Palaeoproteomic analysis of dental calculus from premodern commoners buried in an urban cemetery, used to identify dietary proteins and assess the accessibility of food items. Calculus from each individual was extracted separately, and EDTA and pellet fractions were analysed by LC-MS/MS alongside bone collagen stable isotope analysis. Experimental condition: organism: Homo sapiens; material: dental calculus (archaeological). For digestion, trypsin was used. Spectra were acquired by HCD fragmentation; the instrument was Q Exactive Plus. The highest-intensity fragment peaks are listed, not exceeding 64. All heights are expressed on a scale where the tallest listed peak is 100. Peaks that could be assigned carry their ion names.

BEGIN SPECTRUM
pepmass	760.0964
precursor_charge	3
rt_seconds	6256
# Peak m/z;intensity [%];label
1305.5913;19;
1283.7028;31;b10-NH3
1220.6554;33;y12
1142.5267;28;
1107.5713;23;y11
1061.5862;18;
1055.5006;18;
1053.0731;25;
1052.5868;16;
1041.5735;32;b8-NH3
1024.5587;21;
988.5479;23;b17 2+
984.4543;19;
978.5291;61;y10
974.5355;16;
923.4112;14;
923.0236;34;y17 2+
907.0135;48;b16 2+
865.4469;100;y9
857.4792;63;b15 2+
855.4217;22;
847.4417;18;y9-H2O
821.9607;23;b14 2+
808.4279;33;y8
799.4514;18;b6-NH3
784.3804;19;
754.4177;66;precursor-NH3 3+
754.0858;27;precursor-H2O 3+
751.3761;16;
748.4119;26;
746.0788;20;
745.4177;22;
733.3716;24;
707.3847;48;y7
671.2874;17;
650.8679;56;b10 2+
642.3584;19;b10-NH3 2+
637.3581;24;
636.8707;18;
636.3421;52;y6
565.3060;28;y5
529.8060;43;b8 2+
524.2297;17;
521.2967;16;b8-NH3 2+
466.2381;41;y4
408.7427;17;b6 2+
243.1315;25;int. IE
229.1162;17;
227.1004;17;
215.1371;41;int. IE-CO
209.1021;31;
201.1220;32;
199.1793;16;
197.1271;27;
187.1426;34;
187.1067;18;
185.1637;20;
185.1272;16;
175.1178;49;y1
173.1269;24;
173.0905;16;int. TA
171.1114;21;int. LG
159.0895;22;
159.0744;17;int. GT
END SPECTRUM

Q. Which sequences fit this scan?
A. YNRLLRIELELGTAAVYAGR
Confidence: 99%

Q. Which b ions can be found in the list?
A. b6, b8, b10, b14, b15, b16 and b17.